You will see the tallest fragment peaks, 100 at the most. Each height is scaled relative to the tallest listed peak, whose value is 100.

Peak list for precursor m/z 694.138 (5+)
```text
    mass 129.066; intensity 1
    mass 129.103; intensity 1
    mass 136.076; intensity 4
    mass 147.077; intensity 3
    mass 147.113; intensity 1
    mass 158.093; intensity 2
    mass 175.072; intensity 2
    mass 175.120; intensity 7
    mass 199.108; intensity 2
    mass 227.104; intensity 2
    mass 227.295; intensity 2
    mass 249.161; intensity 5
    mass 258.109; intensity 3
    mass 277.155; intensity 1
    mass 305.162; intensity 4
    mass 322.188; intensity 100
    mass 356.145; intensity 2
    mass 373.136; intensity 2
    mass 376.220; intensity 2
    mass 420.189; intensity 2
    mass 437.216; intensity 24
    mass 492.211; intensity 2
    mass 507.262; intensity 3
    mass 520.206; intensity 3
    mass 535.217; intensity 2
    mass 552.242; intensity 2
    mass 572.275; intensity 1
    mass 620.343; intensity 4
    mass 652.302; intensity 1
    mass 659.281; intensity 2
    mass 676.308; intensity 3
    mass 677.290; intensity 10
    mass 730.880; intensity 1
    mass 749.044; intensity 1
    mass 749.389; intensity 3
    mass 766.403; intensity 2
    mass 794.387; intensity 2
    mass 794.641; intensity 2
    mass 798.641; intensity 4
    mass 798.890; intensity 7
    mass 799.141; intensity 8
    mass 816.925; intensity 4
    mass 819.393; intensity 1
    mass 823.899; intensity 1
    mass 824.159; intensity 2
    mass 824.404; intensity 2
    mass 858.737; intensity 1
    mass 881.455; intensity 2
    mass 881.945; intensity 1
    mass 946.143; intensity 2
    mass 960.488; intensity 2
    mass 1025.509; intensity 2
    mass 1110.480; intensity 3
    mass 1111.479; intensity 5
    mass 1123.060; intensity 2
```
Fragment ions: 147.113 is y1 +K, 376.220 is y4 +ASA, 507.262 is y5 +M, 620.343 is y6 +L, 749.389 is y7 +E, 730.880 is y14++, 766.403 is y15++ +A, 816.925 is y16++ +T, 881.455 is y17++ +E, 960.488 is y19++ +GT, 1123.060 is y22++ +PVE, 749.044 is y22+++, 946.143 is y27+++, 175.072 is b2 +SS, 129.103 is y1-H2O, 258.109 is b3-H2O, 147.077 is a2
Peptide call: SSTPEEPDHNKPVEGTETATRPATNAELMASAK
Assignment confidence: highly likely
Calculated mass: 3465.6318 Da
Share of listed intensity explained: 14%
Bonds covered: 13 of 32
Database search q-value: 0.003
Precursor neutral mass: 3465.654 Da
Peptide ends: one end was not made by the enzyme
Order taken from the database: T3-E6, P7-K11, P12-E14, G15-T16, T20-A26, A30-A32

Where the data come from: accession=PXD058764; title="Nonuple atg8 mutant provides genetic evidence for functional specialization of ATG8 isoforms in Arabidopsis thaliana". Origin (species): Arabidopsis thaliana. The peptides result from digestion with trypsin. Spectra from Orbitrap Exploris 480, fragmentation method HCD.